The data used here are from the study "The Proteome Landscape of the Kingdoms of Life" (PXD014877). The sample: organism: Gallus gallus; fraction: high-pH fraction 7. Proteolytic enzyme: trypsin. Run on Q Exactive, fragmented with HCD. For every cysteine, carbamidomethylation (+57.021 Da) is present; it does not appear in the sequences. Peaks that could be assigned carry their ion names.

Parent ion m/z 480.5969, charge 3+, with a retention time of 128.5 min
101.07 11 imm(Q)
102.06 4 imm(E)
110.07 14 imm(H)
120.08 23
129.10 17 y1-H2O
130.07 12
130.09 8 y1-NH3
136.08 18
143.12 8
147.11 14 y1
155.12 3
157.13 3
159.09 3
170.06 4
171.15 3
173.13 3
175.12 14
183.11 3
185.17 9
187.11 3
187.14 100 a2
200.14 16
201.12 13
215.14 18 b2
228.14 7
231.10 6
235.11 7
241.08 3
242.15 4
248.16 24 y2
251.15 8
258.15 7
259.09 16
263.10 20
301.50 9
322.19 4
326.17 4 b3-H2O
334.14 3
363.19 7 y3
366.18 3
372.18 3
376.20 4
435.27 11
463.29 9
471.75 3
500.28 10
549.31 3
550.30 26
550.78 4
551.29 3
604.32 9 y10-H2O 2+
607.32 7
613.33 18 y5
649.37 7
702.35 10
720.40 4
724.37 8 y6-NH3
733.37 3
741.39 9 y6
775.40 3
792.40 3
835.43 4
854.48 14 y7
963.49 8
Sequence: TIEEIIQHIDTK, firm
Chemical formula: C63H106N16O22
Calculated monoisotopic mass: 1438.7668 Da
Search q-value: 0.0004
From protein: Flap endonuclease 1 (FEN1, Q5ZLN4)
Residues: 255-266
Organism: Gallus gallus
Another precursor seems to contribute: NLLHQDAVDLFR, charge 3, m/z 480.92; its peaks: 175.12 is y1, 228.14 is b2, 322.19 is y2, 435.27 is y3, 550.30 is y4, 649.37 is y5, 720.40 is y6, 792.40 is b7, 835.43 is y7, 963.49 is y8